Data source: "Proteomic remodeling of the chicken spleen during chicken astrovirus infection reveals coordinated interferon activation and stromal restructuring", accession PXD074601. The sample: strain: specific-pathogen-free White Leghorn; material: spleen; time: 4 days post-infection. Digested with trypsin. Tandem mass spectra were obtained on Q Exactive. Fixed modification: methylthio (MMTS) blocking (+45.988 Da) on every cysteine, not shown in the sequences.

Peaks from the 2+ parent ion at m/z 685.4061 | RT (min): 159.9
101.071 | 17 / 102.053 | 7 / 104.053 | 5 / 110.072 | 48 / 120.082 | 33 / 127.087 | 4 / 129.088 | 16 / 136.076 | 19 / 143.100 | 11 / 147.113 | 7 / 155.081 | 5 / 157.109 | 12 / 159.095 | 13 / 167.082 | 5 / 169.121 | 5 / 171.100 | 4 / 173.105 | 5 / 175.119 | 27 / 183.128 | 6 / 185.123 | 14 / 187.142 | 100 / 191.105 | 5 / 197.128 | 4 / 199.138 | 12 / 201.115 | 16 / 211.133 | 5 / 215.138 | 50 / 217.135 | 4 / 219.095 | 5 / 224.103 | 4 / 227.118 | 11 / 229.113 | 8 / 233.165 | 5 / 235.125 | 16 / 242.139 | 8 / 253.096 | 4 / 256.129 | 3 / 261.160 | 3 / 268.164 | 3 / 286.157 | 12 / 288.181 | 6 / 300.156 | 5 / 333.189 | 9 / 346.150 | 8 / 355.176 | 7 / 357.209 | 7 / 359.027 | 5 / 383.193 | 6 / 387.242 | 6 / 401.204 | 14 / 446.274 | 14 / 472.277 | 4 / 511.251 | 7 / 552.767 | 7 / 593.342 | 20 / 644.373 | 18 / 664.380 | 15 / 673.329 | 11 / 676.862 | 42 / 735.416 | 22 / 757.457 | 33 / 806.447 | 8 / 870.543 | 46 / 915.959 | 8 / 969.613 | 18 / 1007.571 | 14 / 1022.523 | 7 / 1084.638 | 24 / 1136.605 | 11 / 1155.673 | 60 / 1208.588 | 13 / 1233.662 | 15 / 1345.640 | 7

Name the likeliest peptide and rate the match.
TLADVLIQEVIR (very strong, 99%)

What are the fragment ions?
imm Q: 101.071
y(1)-H2O: 157.109
y(1): 175.119
a(2): 187.142
b(2)-H2O: 197.128
b(2): 215.138
b(3)-H2O: 268.164
int. LAD: 300.156
b(4)-H2O: 383.193
b(4): 401.204
y(5): 644.373
y(6): 757.457
y(7): 870.543
y(8): 969.613
y(9): 1084.638
y(10): 1155.673

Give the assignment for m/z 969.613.
The m/z 969.613 peak is y(8), meaning the last 8 residues (VLIQEVIR), charge 1+.